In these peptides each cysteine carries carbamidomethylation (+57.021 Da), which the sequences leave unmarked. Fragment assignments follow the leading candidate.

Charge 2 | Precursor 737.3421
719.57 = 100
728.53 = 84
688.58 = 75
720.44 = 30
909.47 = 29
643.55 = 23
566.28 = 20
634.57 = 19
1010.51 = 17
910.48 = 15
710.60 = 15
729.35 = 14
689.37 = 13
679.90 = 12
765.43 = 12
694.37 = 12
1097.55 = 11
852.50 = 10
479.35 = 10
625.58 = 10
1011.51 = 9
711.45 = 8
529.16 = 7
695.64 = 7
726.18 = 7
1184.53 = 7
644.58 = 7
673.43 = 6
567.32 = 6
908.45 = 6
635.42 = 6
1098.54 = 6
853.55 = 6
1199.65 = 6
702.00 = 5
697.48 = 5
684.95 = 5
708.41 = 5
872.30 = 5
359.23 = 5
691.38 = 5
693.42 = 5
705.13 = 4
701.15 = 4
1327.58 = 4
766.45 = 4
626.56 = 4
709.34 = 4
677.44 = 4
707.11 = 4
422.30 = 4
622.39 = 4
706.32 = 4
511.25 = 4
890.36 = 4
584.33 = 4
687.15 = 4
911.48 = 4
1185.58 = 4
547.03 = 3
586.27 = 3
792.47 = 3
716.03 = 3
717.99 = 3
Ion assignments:
- 422.30: y(3) +FQK
- 479.35: y(4) +G
- 566.28: y(5) +S
- 694.37: y(6) +Q
- 765.43: y(7) +A
- 852.50: y(8) +S
- 909.47: y(9) +G
- 1010.51: y(10) +T
- 1097.55: y(11) +S
- 1184.53: y(12) +S
- 643.55: y(13)^2 +T
- 622.39: b(7)
- 709.34: b(8) +S
- 908.45: b(10) +AQ
- 1199.65: b(13) +SGF
- 1327.58: b(14) +Q
- 677.44: y(6)-NH3
- 634.57: y(13)-H2O^2
- 359.23: b(4)-H2O
- 691.38: b(8)-H2O
- 890.36: b(10)-H2O
- 728.53: prec-H2O^2
- 567.32: y(5) M+1
- 766.45: y(7) M+1
- 853.55: y(8) M+1
- 910.48: y(9) M+1
- 1011.51: y(10) M+1
- 1098.54: y(11) M+1
- 1185.58: y(12) M+1
Proposed peptide: TSTSSTGSAQSGFQK
Estimated probability: 99%
PTMs: none | Elemental formula: C59H96N18O26 | Theoretical neutral mass: 1472.6743 Da | Order taken from the database: T1-S2

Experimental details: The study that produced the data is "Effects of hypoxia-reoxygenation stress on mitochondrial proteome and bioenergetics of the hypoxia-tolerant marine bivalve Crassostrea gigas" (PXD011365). Derived from Magallana gigas. Sample conditions: material: gill mitochondria; extract: phosphoprotein-enriched mitochondrial proteins. Protease used: trypsin. Fragment m/z values are accurate only to about 0.5.